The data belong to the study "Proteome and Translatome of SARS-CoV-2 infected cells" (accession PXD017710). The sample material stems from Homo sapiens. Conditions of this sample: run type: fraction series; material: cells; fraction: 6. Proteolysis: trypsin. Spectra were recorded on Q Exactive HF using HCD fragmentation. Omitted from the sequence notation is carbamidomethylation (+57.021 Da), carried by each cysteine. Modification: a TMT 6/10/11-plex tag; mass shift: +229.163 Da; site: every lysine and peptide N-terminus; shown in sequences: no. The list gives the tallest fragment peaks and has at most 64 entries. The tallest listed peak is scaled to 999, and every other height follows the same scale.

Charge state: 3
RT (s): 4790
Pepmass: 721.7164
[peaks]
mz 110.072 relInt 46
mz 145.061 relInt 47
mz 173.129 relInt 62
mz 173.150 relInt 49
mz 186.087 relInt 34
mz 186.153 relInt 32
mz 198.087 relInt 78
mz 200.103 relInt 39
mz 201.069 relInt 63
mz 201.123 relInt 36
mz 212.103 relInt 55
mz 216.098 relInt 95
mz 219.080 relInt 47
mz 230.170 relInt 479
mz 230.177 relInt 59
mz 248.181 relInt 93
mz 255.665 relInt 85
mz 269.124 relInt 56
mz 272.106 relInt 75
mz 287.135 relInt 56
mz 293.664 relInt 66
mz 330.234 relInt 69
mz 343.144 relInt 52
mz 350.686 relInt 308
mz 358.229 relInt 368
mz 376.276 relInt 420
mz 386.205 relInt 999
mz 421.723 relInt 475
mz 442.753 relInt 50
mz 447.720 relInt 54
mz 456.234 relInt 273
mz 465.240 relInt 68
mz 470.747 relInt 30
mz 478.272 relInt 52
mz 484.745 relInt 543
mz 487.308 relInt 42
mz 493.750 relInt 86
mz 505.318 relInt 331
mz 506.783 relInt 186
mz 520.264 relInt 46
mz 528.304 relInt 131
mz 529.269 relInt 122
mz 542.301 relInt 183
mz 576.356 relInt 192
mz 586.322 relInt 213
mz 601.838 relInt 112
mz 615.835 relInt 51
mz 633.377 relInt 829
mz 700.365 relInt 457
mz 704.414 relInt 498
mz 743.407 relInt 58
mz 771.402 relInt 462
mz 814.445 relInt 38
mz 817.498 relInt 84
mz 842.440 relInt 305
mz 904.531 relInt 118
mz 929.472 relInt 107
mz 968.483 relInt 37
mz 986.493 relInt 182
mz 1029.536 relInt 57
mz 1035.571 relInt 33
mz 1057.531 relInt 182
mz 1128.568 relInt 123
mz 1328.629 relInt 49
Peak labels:
m/z 145.061: internal SG
m/z 173.129: internal SL-CO
m/z 186.087: internal NA
m/z 198.087: internal ASG-H2O
m/z 200.103: internal GAA
m/z 201.069: internal MS-H2O
m/z 201.123: internal SL
m/z 216.098: internal ASG
m/z 219.080: internal MS
m/z 230.170: intact tag
m/z 287.135: internal AASG
m/z 330.234: a1
m/z 343.144: internal PMN
m/z 358.229: b1
m/z 376.276: y1
m/z 487.308: y2-H2O
m/z 505.318: y2
m/z 576.356: y3
m/z 586.322: b3
m/z 633.377: y4
m/z 700.365: b4
m/z 704.414: y5
m/z 743.407: a5
m/z 771.402: b5
m/z 814.445: a6
m/z 817.498: y6
m/z 842.440: b6
m/z 904.531: y7
m/z 929.472: b7
m/z 968.483: b8-H2O
m/z 986.493: b8
m/z 1029.536: a9
m/z 1035.571: y8
m/z 1057.531: b9
m/z 1128.568: b10
m/z 1328.629: b12-H2O
Match: QPMNAASGAAMSLAGAEK, 99%
Mods: only the fixed ones; Molecular formula: C85[13C]8H157N23[15N]2O29S2; Mass error: +2.0 ppm; Intensity explained: 59%; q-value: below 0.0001; Protein match: Amino acid transporter heavy chain SLC3A2 (SLC3A2, P08195); Protein positions: 123-140; Taxon: Homo sapiens; Residues whose order the peaks leave open: P2-M3